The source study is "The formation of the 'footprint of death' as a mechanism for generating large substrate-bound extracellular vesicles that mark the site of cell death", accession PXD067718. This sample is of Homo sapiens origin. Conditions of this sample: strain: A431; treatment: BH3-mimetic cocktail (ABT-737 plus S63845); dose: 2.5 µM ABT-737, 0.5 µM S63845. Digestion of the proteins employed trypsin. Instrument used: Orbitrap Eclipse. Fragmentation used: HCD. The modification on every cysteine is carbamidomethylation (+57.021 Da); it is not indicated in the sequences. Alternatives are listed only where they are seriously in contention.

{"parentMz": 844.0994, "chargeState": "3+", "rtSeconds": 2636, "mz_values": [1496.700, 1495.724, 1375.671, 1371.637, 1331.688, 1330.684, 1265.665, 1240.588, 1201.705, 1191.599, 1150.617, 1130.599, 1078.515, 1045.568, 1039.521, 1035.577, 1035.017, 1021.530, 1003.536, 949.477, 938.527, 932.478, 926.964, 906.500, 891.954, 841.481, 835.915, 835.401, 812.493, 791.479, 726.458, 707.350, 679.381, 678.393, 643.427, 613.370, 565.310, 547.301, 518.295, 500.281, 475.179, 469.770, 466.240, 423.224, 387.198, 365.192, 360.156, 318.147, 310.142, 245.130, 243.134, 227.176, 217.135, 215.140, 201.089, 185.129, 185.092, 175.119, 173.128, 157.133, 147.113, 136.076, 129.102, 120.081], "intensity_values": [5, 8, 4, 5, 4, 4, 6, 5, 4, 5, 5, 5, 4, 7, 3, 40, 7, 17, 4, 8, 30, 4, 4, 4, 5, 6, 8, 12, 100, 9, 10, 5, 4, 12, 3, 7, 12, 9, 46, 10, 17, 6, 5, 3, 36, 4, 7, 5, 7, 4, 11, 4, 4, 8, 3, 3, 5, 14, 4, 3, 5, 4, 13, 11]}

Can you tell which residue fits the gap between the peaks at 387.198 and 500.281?
Observed 113.083, residue mass 113.084, matched to leucine or isoleucine (L/I).

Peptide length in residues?
22 residues in total.

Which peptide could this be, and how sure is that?
INHTVILDDPFDDPPDLLIPDR
P(correct): 99%

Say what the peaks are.
518.295 [y9++], 1035.577 [y9], 387.198 [y3], 938.527 [y8], 1021.530 [b9], 475.179 [internal DDPF], 175.119 [y1], 565.310 [b5], 678.393 [b6], 120.081 [immonium F], 500.281 [y4], 726.458 [y6], 547.301 [b5-H2O], 791.479 [b7], 1495.724 [b13], 310.142 [internal DPP], 360.156 [internal DPF], 613.370 [y5], 469.770 [y8++], 841.481 [y7], 1265.665 [b11], 1150.617 [y10], 466.240 [b4], 217.135 [internal PF-CO], 227.176 [internal IL], 926.964 [y16++], 365.192 [b3], 906.500 [b8], 245.130 [internal PF], 1003.536 [b9-H2O], 423.224 [internal PPDL]

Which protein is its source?
Peptidyl-prolyl cis-trans isomerase-like 4 (PPIL4, Q8WUA2), residues 156 to 177.

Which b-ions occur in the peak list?
b3, b4, b5, b6, b7, b8, b9, b11 and b13.

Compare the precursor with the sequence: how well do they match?
Theoretical m/z = 844.0990, thus error = +0.5 ppm.